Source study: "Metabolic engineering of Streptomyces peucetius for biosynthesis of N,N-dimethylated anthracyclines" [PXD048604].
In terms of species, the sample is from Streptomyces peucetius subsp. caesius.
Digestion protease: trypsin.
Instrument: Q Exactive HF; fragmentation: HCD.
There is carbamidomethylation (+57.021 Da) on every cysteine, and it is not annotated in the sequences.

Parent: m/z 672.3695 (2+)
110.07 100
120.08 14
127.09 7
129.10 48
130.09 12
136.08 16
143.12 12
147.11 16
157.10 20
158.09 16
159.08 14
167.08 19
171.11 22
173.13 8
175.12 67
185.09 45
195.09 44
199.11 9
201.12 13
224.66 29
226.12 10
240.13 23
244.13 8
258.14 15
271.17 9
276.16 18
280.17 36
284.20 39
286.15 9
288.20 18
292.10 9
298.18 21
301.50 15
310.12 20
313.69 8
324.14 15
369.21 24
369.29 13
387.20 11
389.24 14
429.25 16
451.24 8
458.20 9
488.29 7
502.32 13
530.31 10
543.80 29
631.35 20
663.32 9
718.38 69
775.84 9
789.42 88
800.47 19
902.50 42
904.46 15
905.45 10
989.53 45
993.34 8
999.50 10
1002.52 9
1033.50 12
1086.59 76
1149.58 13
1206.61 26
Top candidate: ASVPSLASTVQQR (prob. 0.99)
Precursor error: +3.0 ppm
Backbone bonds with an ion: 9 of 12
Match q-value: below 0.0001
Measured neutral mass: 1342.724 Da
Order taken from the database: A1-S2, V10-Q12
Assigned peaks:
110.07 100 ?
120.08 14 ?
127.09 7 ?
129.10 48 ?
130.09 12 ?
136.08 16 ?
143.12 12 ?
147.11 16 ?
157.10 20 ?
158.09 16 y1-17
159.08 14 b2
167.08 19 ?
171.11 22 ?
173.13 8 ?
175.12 67 y1
185.09 45 ?
195.09 44 ?
199.11 9 ?
201.12 13 ?
224.66 29 ?
226.12 10 ?
240.13 23 b3-18
244.13 8 ?
258.14 15 b3
271.17 9 ?
276.16 18 ?
280.17 36 int. PSL-18
284.20 39 ?
286.15 9 y2-17
288.20 18 ?
292.10 9 ?
298.18 21 int. PSL
301.50 15 ?
310.12 20 ?
313.69 8 ?
324.14 15 ?
369.21 24 int. PSLA
369.29 13 ?
387.20 11 ?
389.24 14 ?
429.25 16 ?
451.24 8 ?
458.20 9 ?
488.29 7 ?
502.32 13 ?
530.31 10 y4
543.80 29 y10(2+)
631.35 20 y5
663.32 9 ?
718.38 69 y6
775.84 9 ?
789.42 88 y7
800.47 19 ?
902.50 42 y8
904.46 15 ?
905.45 10 ?
989.53 45 y9
993.34 8 ?
999.50 10 ?
1002.52 9 ?
1033.50 12 ?
1086.59 76 y10
1149.58 13 ?
1206.61 26 ?